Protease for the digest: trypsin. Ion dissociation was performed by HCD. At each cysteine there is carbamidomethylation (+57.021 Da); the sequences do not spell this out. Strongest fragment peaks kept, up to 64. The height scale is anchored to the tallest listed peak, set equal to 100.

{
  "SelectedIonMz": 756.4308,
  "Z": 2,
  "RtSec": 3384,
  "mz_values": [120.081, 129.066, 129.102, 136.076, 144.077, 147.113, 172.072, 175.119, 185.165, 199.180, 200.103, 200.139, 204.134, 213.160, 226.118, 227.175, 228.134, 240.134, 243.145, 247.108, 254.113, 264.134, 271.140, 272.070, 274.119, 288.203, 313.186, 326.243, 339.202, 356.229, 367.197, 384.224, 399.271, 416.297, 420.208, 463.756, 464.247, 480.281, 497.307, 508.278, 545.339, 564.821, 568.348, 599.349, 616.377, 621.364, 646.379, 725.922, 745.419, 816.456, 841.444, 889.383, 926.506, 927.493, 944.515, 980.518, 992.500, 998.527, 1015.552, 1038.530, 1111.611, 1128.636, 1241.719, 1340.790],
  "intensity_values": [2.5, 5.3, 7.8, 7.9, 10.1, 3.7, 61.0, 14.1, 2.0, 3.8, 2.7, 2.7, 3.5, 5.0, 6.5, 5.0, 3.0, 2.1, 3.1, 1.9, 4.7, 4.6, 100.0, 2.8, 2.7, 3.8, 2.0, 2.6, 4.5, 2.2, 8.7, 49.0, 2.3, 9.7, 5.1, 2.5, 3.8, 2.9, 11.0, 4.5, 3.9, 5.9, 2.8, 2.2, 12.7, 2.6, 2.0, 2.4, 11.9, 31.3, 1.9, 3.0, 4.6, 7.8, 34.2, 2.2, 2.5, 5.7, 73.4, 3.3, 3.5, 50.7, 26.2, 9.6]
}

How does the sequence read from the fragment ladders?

The uncharged mass of the precursor at m/z 756.4308 (2+) is 1510.847 Da.

In the y series, reading runs from the C-terminus and begins at water plus a proton (19.018):
y1 175.119: +156.101 = R
y2 288.203: +113.084 = L/I
y3 416.297: +128.094 = K
y4 545.339: +129.042 = E
y5 616.377: +71.038 = A
y6 745.419: +129.042 = E
y7 816.456: +71.037 = A
y8 944.515: +128.059 = Q
y9 1015.552: +71.037 = A
y10 1128.636: +113.084 = L/I
y11 1241.719: +113.083 = L/I
y12 1340.790: +99.071 = V
Subtracting the last y ion from MH+: 171.06 = possibly G + N

b ladder (N-terminus first), start = proton (1.007):
b(n) 172.072: +171.065 = possibly G + N
b(n) 271.140: +99.068 = V
b(n) 384.224: +113.084 = L/I
b(n) 497.307: +113.083 = L/I
b(n) 568.348: +71.041 = A

These singly charged ions give only part of the sequence: <171.065>VLLAQAEAEKLR. L stands for leucine or isoleucine, which have the same mass.

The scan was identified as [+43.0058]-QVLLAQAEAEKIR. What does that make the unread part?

171.065 = [+43.0058]-Q (calculated 171.064)
The peptide's calculated mass is 1510.847 Da.

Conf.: 0.99
Interpreted peaks: 271.14 -> b2, 1015.55 -> y9, 172.07 -> b1, 1128.64 -> y10, 384.22 -> b3, 944.52 -> y8, 816.46 -> y7, 1241.72 -> y11, 175.12 -> y1, 616.38 -> y5, 745.42 -> y6, 497.31 -> b4, 144.08 -> a1, 416.30 -> y3, 1340.79 -> y12, 367.20 -> b3-NH3, 927.49 -> y8-NH3, 564.82 -> y10++, 998.53 -> y9-NH3, 227.18 -> int LL, 213.16 -> int VL, 254.11 -> b2-NH3, 926.51 -> y8-H2O, 508.28 -> y9++, 545.34 -> y4, 464.25 -> y8-NH3++, 199.18 -> int LL-CO, 288.20 -> y2, 1111.61 -> y10-NH3, 243.15 -> a2, 480.28 -> b4-NH3, 568.35 -> b5, 200.10 -> int AQ, 621.36 -> y11++, 326.24 -> int VLL, 463.76 -> y8-H2O++, 399.27 -> y3-NH3, 599.35 -> y5-NH3, 356.23 -> a3, 313.19 -> int LAQ, 185.17 -> int VL-CO